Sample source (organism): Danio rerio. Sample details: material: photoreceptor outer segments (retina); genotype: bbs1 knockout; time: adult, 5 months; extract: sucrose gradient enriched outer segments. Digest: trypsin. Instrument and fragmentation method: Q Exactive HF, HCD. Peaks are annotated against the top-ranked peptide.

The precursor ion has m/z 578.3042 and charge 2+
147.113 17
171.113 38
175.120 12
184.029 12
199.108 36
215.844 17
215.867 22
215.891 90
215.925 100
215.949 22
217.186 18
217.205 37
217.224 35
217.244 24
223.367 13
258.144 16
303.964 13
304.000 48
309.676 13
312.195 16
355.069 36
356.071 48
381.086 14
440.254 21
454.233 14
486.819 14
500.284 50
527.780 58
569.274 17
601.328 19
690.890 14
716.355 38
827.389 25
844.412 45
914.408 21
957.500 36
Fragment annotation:
ion	m/z
y1	147.113
a2	171.113
b2	199.108
y2-NH3	258.144
b3	312.195
b4	440.254
internal-PLQD	454.233
y4	500.284
y9++	527.780
y5	601.328
y6	716.355
y7-NH3	827.389
y7	844.412
y8	957.500
Peptide matches:
* TPLQDTPQQK	almost certain, 99%
Modifications: none
Chemical formula: C49H82N14O18
Calculated mass: 1154.5932 Da
Share of listed intensity explained: 40%
Backbone bonds with an ion: 7 of 9